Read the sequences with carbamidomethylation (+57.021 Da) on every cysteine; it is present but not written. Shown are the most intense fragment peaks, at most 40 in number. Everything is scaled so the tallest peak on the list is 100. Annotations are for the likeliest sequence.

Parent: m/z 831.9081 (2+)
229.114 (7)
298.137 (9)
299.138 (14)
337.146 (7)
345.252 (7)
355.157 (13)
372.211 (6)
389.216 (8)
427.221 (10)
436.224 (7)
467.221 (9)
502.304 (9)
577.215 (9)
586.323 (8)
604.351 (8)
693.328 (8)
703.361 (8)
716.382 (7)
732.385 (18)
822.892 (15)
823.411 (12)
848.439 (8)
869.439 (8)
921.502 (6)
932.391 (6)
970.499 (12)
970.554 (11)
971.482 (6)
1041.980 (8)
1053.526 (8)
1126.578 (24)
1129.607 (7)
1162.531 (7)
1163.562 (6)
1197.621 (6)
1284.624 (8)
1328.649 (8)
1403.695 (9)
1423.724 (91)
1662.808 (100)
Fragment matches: 389.216 y4, 502.304 y5 +L, 732.385 y7 +ET, 869.439 y8 +H, 970.499 y9 +T, 1126.578 y11 +GV, 1197.621 y12 +A, 1423.724 y14 +PE, 337.146 b3 +[Gln->pyro-Glu]-QQP, 693.328 b7, 586.323 y6-NH3, 703.361 y14-H2O++, 577.215 b6-NH3, 822.892 p-H2O++, 823.411 p-NH3++, 1662.808 p
Ranked matches:
#1 [Gln->pyro-Glu]-QQPEAGVTHETLQGGK (confidence 99%)
PTMs: cyclisation to pyroglutamate on the N-terminus; Mass error: +0.4 ppm; Share of listed intensity explained: 64%; Backbone bonds with an ion: 9 of 15; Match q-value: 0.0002; Source protein: Periplakin (Ppl, Q9R269); Position in protein: 867-882; Taxon: Mus musculus; Residues whose order the peaks leave open: Q1-Q2, G6-V7, E10-T11, Q13-K16

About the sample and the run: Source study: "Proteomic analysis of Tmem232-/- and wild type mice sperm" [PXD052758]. Biological source: Mus musculus. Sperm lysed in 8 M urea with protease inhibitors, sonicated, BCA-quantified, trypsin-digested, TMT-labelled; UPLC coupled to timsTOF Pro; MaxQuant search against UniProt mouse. Recorded for this sample: material: sperm from caudal epididymis; time: 8 weeks old; multiplexed genotypes: Tmem232 knockout and wild type. Peptides were produced with trypsin as the protease. Note that the instrument was timsTOF Pro. Multiply charged fragments may be listed at their singly charged m/z, since the data were charge-deconvoluted.